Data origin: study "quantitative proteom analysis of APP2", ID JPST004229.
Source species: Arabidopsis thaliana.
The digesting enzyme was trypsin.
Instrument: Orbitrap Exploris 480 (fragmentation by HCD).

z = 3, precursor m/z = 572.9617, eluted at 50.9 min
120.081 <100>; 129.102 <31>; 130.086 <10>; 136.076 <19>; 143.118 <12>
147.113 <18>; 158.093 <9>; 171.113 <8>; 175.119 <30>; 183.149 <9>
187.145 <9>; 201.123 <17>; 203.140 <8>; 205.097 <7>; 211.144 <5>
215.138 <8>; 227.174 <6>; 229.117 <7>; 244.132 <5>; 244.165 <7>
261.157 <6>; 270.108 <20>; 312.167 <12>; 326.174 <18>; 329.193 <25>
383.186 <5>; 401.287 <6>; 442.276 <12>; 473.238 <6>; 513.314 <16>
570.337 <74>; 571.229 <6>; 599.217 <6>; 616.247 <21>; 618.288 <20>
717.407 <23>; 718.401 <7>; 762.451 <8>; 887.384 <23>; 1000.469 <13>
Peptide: KDW[Dioxidation]GVPGDLFGALPGR
Posterior probability: 85%
PTMs: dioxidation on W3
Chemical formula: C78H117N21O23
Explained intensity: 66%
Backbone bonds with an ion: 9 of 15
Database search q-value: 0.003
Precursor neutral mass: 1715.863 Da
Residues the ladder does not order: K1-D2, W3-V5, P6-D8, P14-G15
Fragment annotation: [(120.081, "immonium F"), (158.093, "y1-NH3"), (175.119, "y1"), (183.149, "int LP-CO"), (201.123, "int DL-CO"), (205.097, "int FG"), (211.144, "int LP"), (229.117, "int DL"), (244.132, "b2"), (270.108, "int PGD"), (312.167, "y3-NH3"), (329.193, "y3"), (442.276, "y4"), (513.314, "y5"), (570.337, "y6"), (618.288, "b5"), (717.407, "y7"), (887.384, "b8"), (1000.469, "b9")]